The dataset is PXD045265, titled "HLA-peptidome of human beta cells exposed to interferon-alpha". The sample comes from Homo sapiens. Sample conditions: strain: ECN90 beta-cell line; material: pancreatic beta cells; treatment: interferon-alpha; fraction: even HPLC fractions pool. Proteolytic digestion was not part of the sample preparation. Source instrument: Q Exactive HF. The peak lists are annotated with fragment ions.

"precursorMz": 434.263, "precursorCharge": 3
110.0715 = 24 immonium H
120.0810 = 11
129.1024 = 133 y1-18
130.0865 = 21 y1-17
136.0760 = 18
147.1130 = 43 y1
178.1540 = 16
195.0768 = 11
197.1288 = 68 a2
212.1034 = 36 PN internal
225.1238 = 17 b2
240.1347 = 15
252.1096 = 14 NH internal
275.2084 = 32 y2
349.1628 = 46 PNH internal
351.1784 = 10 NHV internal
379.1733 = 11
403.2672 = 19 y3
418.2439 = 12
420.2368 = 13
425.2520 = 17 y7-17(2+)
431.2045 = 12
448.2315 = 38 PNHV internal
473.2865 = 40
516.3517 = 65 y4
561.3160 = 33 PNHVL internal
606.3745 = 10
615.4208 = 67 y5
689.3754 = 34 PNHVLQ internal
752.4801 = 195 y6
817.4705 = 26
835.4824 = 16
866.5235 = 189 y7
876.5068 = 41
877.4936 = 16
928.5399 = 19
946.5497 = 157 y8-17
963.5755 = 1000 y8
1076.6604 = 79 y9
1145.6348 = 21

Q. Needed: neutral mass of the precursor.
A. 1299.767 Da, i.e. (m/z − 1.00728) × 3.

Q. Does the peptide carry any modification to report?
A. Yes. Reportable: cyclisation to pyroglutamate on the N-terminus.

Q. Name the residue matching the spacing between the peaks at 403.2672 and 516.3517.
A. It works out to 113.0845, which fits leucine or isoleucine (L/I) (residue mass 113.0841).

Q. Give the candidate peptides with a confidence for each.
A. [Gln->pyro-Glu]-QLLPNHVLQKK
Probability correct: 99%

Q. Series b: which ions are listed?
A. b2.

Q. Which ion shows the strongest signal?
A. m/z 963.5755 is due to y8, that is, the last 8 residues (PNHVLQKK), charge 1+.